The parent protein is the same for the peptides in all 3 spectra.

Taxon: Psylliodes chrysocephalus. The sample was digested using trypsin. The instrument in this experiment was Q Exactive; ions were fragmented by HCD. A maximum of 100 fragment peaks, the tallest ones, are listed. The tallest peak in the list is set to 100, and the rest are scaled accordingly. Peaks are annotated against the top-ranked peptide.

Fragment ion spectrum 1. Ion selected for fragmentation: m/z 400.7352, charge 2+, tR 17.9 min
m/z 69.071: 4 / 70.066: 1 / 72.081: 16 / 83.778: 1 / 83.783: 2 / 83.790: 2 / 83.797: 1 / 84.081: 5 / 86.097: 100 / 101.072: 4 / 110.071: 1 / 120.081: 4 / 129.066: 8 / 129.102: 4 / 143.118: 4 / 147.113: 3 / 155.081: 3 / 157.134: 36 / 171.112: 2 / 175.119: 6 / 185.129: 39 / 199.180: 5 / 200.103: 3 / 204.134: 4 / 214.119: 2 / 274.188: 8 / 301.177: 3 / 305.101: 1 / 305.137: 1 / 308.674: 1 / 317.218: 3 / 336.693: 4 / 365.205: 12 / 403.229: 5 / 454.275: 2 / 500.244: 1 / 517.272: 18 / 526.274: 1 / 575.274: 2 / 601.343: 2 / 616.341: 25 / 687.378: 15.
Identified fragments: imm V 72.081, imm L/I 86.097, int(AV-CO) 143.118, a2 157.134, int(AV) 171.112, y1 175.119, b2 185.129, int(VN) 214.119, y2 274.188, y5(2+) 308.674, y3 403.229, y4-NH3 500.244, y4 517.272, y5 616.341, y6 687.378
Likeliest peptide: IAVNEVR
Assignment confidence: very high, 99%
Likely co-fragmented peptide: AGAFHLGK/2 at m/z 400.72, with b2 129.066, y1 147.113, b3 200.103, y2 204.134, y3 317.218, y4 454.275, y5 601.343

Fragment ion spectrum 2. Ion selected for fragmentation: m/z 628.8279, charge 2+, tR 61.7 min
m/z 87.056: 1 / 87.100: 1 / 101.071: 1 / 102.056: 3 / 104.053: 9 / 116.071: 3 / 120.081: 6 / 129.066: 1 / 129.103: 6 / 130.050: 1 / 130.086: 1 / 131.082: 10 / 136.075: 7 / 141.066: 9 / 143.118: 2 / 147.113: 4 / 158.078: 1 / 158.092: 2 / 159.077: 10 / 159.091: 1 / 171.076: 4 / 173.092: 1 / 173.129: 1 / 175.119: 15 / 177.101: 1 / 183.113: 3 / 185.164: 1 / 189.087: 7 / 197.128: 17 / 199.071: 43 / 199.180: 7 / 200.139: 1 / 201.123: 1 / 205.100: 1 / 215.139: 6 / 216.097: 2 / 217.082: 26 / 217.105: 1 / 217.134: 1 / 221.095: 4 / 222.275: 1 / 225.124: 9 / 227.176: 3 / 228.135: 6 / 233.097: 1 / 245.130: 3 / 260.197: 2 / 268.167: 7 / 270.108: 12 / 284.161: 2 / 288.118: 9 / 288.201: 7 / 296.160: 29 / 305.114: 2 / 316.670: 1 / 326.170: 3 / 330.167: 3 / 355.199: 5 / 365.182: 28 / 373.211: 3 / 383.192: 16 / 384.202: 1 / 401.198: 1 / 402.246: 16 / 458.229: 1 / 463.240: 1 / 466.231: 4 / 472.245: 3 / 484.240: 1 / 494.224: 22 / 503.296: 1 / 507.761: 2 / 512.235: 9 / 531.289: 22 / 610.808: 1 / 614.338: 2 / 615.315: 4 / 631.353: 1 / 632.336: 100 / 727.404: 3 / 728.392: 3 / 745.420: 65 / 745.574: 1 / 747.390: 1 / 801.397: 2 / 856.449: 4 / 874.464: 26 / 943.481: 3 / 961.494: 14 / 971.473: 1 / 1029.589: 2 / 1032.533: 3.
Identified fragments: imm N 87.056, imm Q 101.071, imm E 102.056, int(AS-CO) 131.082, int(AS-H2O) 141.066, y1-NH3 158.092, int(AS) 159.077, y1 175.119, int(SE-CO) 189.087, a2 197.128, int(SE-H2O) 199.071, int(NL-CO) 200.139, int(IT) 215.139, int(SE) 217.082, b2 225.124, int(NL) 228.135, a3 268.167, int(ASE-H2O) 270.108, int(ASE) 288.118, y2 288.201, b3 296.160, y5(2+) 316.670, int(SEI) 330.167, a4 355.199, b4-H2O 365.182, y6(2+) 373.211, b4 383.192, y3 402.246, y8-H2O(2+) 472.245, a5 484.240, b5-H2O 494.224, y9-H2O(2+) 507.761, b5 512.235, y4 531.289, y5-NH3 615.315, y5 632.336, y6-H2O 727.404, y6-NH3 728.392, y6 745.420, y7-H2O 856.449, y7 874.464, y8-H2O 943.481, y8 961.494, y9 1032.533
Likeliest peptide: (pyro)-QIASEITENLR
Assignment confidence: very high, 99%

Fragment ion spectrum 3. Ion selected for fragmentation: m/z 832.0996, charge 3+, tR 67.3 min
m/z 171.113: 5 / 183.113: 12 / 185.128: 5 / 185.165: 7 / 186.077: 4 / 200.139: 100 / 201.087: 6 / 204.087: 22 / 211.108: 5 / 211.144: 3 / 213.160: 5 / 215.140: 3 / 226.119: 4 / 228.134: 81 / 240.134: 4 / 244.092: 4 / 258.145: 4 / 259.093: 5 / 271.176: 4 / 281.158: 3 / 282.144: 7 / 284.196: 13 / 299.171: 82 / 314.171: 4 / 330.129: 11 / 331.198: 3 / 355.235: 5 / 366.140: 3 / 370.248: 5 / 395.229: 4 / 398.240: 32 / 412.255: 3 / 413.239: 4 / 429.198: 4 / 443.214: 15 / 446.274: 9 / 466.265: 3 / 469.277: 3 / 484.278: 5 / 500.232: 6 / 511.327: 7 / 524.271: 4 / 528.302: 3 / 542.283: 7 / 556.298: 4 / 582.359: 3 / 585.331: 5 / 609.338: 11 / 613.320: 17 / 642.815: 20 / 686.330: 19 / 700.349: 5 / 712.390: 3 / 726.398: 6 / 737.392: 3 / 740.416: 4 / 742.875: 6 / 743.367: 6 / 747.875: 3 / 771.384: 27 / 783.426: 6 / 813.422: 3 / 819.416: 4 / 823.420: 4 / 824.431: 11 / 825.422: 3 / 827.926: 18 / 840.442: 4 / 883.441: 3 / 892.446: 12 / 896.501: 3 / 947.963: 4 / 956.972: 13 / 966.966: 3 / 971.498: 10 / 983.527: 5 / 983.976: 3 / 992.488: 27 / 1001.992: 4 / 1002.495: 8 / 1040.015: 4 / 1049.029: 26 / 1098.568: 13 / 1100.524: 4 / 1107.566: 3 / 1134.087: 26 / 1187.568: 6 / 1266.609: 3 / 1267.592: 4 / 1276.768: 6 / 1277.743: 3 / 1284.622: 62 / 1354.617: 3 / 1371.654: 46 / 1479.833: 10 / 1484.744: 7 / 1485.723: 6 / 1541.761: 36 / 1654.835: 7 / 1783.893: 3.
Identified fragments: int(AV) 171.113, int(IA) 185.128, int(VL-CO) 185.165, a2 200.139, int(AE) 201.087, b2-NH3 211.108, int(VL) 213.160, b2 228.134, int(GLS-H2O) 240.134, int(GLS) 258.145, int(EE) 259.093, a3 271.176, b3-H2O 281.158, b3-NH3 282.144, int(IAV) 284.196, b3 299.171, int(LAE) 314.171, int(AEE) 330.129, int(AVLA) 355.235, a4 370.248, b4 398.240, int(VLAE) 413.239, int(EEIG) 429.198, int(LAEE) 443.214, y4 446.274, b5 511.327, b6 582.359, y5 609.338, y11(2+) 642.815, y12(2+) 686.330, y6 737.392, y13(2+) 742.875, y14(2+) 771.384, y15-NH3(2+) 819.416, b8-NH3 823.420, y7 824.431, y15(2+) 827.926, b8 840.442, y16-H2O(2+) 883.441, y16(2+) 892.446, y17-H2O(2+) 947.963, y17(2+) 956.972, y8 971.498, y18-NH3(2+) 983.976, y18(2+) 992.488, y19-H2O(2+) 1040.015, y19(2+) 1049.029, y20(2+) 1098.568, y9 1100.524, y21(2+) 1134.087, y10 1187.568, y11-H2O 1266.609, y11-NH3 1267.592, y11 1284.622, y12-NH3 1354.617, y12 1371.654, y13 1484.744, y14 1541.761, y15 1654.835, y16 1783.893
Likeliest peptide: NIAVLAEEIGLSPSEFSQYGNKK
Assignment confidence: very high, 99%

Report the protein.
C-1-tetrahydrofolate synthase, cytoplasmic (PSYICH_LOCUS15104, A0A9P0GLG2).

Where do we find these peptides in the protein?
QIASEITENLR (42-52), IAVNEVR (53-59), NIAVLAEEIGLSPSEFSQYGNKK (360-382).

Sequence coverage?
41 out of 965 residues (4%).